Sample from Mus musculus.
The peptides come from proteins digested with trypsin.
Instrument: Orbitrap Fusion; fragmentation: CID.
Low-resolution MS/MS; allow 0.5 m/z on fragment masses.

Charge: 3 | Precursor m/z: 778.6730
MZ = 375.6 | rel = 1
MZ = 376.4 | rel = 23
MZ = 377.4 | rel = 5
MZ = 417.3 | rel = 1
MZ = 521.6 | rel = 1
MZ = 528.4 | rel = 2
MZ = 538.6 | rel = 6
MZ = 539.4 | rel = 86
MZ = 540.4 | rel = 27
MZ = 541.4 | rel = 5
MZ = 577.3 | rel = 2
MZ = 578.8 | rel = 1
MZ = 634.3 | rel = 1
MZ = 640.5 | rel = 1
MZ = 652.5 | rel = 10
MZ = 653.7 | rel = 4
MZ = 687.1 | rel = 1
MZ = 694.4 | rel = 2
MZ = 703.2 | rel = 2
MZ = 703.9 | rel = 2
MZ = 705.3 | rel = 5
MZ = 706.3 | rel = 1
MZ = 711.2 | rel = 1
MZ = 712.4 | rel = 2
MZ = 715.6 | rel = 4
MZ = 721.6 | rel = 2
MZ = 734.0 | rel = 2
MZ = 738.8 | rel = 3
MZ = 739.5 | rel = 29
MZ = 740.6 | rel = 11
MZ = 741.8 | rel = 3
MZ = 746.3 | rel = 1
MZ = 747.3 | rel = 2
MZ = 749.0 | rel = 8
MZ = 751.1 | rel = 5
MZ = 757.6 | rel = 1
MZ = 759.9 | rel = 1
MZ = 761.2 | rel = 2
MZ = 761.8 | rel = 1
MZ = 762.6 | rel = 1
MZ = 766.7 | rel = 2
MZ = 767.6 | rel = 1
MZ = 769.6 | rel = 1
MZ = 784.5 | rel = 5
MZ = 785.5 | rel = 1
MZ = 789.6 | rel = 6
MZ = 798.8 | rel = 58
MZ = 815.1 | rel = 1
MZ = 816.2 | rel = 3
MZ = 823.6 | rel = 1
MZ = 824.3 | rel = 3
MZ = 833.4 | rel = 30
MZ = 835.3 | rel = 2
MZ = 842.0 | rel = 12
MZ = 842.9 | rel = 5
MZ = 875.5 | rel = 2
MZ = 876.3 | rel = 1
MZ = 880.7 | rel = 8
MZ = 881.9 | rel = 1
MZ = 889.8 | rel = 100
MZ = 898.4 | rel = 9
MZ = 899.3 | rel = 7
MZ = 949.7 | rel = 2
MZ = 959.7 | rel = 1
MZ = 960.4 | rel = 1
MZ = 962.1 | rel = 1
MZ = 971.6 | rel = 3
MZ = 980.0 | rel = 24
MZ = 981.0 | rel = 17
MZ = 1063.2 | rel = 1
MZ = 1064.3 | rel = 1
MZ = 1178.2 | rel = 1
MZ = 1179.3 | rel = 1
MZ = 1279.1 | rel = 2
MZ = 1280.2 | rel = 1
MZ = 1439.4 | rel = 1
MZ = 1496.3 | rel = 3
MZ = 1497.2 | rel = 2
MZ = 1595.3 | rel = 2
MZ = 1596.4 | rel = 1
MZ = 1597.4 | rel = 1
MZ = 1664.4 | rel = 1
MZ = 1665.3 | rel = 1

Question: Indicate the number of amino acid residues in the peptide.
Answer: The peptide is 19 residues long.

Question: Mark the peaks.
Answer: 376.4: y1 +K[TMT6plex]; 539.4: y2 +Y; 652.5: y3 +L; 739.5: y4 +S; 751.1: y11++; 705.3: b7; 749.0: b14++; 798.8: b15++ +V; 898.4: b17++ +SL; 980.0: b18++ +Y; 721.6: y4-H2O; 842.0: b16++ or y13-H2O++; 377.4: y1 isotope; 540.4: y2 isotope; 653.7: y3 isotope; 706.3: b7 isotope; 740.6: y4 isotope

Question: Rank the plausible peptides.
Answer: EGETC[Carbamidomethyl]GAEDNDTC[Carbamidomethyl]GVSLYK[TMT6plex] (confidence 99%)

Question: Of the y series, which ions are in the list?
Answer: y1, y2, y3, y4 and y11.

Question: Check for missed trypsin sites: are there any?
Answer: None were missed.

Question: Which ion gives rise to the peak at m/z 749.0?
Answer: m/z 749.0 is labelled b14++, which refers to the first 14 residues (EGETCGAEDNDTCG), charge 2+.

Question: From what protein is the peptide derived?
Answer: Fibulin-2 (Fbln2, P37889), residues 488 to 506.